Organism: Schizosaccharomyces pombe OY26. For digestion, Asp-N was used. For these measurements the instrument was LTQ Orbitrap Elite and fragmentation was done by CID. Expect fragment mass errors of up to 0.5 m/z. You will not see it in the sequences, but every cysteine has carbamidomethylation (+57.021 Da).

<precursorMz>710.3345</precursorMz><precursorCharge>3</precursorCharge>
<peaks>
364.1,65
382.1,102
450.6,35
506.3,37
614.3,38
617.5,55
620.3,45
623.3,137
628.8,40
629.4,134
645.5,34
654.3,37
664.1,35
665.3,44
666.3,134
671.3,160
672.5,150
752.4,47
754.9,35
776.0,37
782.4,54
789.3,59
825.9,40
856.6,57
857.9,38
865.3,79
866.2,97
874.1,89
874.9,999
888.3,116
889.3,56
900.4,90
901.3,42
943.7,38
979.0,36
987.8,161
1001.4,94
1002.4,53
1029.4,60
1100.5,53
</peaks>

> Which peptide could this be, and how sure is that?
DEHPFYVLVETQGSNKEH (0.99)

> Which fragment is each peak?
364.1 -> b3-H2O; 382.1 -> b3; 614.3 -> y5; 623.3 -> y16-H2O+++ or y16-NH3+++; 654.3 -> y6-NH3; 666.3 -> b11++ or y17-H2O+++; 671.3 -> y6; 752.4 -> y13++; 782.4 -> y7-NH3; 789.3 -> b6; 825.9 -> y14++; 874.9 -> y15++; 888.3 -> b7; 889.3 -> b7 isotope; 900.4 -> y8; 901.3 -> y8 isotope; 987.8 -> b17++; 1001.4 -> b8; 1002.4 -> b8 isotope; 1029.4 -> y9; 1100.5 -> b9